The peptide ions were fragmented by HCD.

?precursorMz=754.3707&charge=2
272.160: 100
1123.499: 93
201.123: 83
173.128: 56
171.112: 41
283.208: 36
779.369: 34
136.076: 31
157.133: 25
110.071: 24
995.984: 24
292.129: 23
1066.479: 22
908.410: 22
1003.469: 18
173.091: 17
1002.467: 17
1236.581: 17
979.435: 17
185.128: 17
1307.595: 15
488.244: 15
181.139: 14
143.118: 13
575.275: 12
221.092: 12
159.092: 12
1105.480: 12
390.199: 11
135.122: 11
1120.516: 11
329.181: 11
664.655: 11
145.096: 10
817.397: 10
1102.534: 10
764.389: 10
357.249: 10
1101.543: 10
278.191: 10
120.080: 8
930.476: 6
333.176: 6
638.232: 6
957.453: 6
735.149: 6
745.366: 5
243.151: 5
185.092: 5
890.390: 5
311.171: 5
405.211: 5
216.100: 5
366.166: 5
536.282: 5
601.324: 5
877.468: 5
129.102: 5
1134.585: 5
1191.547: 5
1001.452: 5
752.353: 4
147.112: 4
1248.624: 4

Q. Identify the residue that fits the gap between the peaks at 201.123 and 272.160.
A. It works out to 71.037, which fits alanine (A) (residue mass 71.037).

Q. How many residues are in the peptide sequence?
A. The peptide has 15 residues.

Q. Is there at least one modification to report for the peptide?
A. The answer is no.

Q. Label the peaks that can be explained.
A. 272.160 -> b3; 1123.499 -> y11; 201.123 -> b2; 173.128 -> a2; 171.112 -> int(IG); 779.369 -> y7; 157.133 -> int(IA-CO); 1066.479 -> y10; 908.410 -> y8; 1236.581 -> y12; 185.128 -> int(IA); 143.118 -> int(IG-CO); 575.275 -> y5; 1105.480 -> y11-H2O; 329.181 -> int(AIGS); 120.080 -> immonium F; 333.176 -> y3; 745.366 -> precursor-H2O++; 890.390 -> y8-H2O; 129.102 -> y1-H2O; 147.112 -> y1

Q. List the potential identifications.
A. SIAIGSAEGFNQADK (confident)

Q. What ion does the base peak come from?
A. Assignment for m/z 272.160: b3, i.e. the first 3 residues (SIA), charge 1+.

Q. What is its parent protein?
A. Cytoplasmic dynein 1 heavy chain 1 (DYNC1H1, Q14204), residues 4068 to 4082.

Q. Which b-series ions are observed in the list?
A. b2 and b3.